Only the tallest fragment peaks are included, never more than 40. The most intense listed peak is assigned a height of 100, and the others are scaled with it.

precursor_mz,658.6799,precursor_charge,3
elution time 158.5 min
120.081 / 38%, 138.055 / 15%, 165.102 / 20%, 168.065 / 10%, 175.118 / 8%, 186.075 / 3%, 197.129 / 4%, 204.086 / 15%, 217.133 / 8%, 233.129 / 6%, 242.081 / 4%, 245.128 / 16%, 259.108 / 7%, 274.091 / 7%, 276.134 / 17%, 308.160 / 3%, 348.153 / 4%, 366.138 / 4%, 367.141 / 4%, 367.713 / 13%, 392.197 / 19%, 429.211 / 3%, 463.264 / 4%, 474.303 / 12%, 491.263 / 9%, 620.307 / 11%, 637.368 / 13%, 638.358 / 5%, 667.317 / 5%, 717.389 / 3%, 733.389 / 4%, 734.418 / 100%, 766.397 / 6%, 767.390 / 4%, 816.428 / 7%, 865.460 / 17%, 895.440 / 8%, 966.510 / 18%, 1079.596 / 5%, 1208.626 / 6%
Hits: {"FQPFFVELTMPYSVIR": "confident"}
Elemental formula: C96H140N20O23S
Matched intensity: 75%
Cleavages seen: 10 of 15
Measured neutral mass: 1973.018 Da
Residues whose order the peaks leave open: F1-Q2, P3-F5, S13-I15
What each peak is:
175.118 y1
474.303 y4
637.368 y5
734.418 y6
367.713 y6++
865.460 y7
966.510 y8
1079.596 y9
1208.626 y10
276.134 b2
667.317 b5
766.397 b6
895.440 b7
717.389 y6-NH3
259.108 b2-NH3
217.133 internal PF-CO
245.128 internal PF
348.153 internal PYS
392.197 internal PFF
491.263 internal PFFV
620.307 internal PFFVE
733.389 internal PFFVEL
120.081 immonium F

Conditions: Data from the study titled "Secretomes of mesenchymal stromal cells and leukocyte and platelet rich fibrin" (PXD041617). The sample was taken from Homo sapiens. Proteins were digested with trypsin. Spectra were recorded on LTQ Orbitrap Elite using HCD fragmentation.